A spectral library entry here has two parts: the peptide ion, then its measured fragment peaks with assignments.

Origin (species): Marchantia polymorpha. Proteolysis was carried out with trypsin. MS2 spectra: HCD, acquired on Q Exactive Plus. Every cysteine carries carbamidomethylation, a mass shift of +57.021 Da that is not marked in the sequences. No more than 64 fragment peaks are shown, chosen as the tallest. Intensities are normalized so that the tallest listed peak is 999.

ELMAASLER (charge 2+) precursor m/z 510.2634
moz 101.071; intensity 47 | moz 102.055; intensity 91; label a1 | moz 104.053; intensity 769; label imm. M | moz 120.081; intensity 104 | moz 129.102; intensity 118 | moz 130.068; intensity 49 | moz 130.086; intensity 54 | moz 136.075; intensity 485 |
moz 141.065; intensity 41 | moz 143.118; intensity 125 | moz 147.112; intensity 98 | moz 157.133; intensity 56 | moz 169.133; intensity 42 | moz 173.128; intensity 224; label internal SL-CO | moz 175.090; intensity 172; label internal MA-CO | moz 175.119; intensity 302; label y1 |
moz 187.143; intensity 44 | moz 197.128; intensity 246 | moz 201.123; intensity 126; label internal SL | moz 203.084; intensity 185; label internal MA | moz 205.081; intensity 39 | moz 215.139; intensity 956; label a2 | moz 225.123; intensity 111; label b2-H2O | moz 232.140; intensity 128 |
moz 243.133; intensity 430; label b2 | moz 244.165; intensity 44 | moz 249.159; intensity 290 | moz 255.060; intensity 42 | moz 274.120; intensity 41; label internal MAA | moz 277.154; intensity 50 | moz 280.166; intensity 47 | moz 287.135; intensity 48; label y2-NH3 |
moz 304.161; intensity 46; label y2 | moz 356.163; intensity 491; label b3-H2O | moz 374.174; intensity 38; label b3 | moz 389.201; intensity 55; label y7++ | moz 417.245; intensity 101; label y3 | moz 427.198; intensity 120; label b4-H2O | moz 444.674; intensity 64 | moz 446.236; intensity 44 |
moz 473.223; intensity 43 | moz 478.195; intensity 46 | moz 501.254; intensity 47; label precursor-H2O++ | moz 504.276; intensity 569; label y4 | moz 507.280; intensity 62 | moz 575.313; intensity 887; label y5 | moz 608.304; intensity 44 | moz 630.351; intensity 38 |
moz 631.357; intensity 43 | moz 646.350; intensity 999; label y6 | moz 655.343; intensity 46 | moz 691.392; intensity 69 | moz 702.391; intensity 39 | moz 703.396; intensity 45 | moz 707.368; intensity 43 | moz 741.375; intensity 131 |
moz 742.379; intensity 276 | moz 777.390; intensity 848; label y7 | moz 791.293; intensity 51 | moz 820.451; intensity 79 | moz 849.285; intensity 68 | moz 888.344; intensity 46 | moz 905.442; intensity 104 | moz 945.440; intensity 152
Est. probability: 99%